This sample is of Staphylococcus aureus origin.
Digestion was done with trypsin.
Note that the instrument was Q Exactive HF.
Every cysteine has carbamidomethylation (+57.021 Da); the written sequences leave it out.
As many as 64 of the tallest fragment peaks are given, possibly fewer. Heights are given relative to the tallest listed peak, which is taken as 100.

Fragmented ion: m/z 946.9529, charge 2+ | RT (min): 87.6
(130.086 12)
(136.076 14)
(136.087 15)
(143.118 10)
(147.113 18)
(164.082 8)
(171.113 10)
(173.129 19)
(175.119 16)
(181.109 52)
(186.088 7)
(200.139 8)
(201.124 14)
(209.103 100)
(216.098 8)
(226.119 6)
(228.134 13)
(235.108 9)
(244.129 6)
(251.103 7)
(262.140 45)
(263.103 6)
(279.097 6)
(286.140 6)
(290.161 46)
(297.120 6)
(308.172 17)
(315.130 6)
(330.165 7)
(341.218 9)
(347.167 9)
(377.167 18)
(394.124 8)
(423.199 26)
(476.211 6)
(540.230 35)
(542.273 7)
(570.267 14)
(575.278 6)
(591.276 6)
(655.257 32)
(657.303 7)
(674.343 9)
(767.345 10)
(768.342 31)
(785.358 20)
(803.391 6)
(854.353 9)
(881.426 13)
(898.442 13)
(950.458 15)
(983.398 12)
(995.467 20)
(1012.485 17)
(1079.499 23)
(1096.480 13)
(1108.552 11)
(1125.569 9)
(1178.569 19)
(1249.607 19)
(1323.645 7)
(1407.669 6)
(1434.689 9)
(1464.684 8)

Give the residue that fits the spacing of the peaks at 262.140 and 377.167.
The gap equals 115.027 and corresponds to aspartate (D), which has a residue mass of 115.027.

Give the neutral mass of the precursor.
It is 1891.891 Da, since (m/z − 1.00728) × 2 gives that value.

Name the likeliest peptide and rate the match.
1. HAVDFSQINILDYDDK [99%]

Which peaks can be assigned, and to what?
209.103 [b2] | 181.109 [a2] | 290.161 [b3-H2O] | 262.140 [y2] | 540.230 [y4] | 655.257 [y5] | 768.342 [y6] | 423.199 [b4] | 995.467 [y8] | 785.358 [b7] | 147.113 [y1] | 377.167 [y3] | 308.172 [b3] | 1012.485 [b9] | 136.076 [imm. Y] | 570.267 [b5] | 898.442 [b8] | 228.134 [IN internal] | 881.426 [y7] | 130.086 [y1-NH3] | 1108.552 [y9] | 171.113 [AV internal] | 143.118 [AV-CO internal] | 767.345 [b7-H2O] | 1125.569 [b10] | 341.218 [INI internal] | 235.108 [FS internal] | 200.139 [IN-CO internal] | 216.098 [SQ internal] | 394.124 [DYD internal] | 251.103 [DY-CO internal] | 1323.645 [y11] | 542.273 [a5] | 657.303 [b6] | 244.129 [y2-H2O] | 263.103 [DF internal] | 286.140 [AVD internal] | 279.097 [DY internal]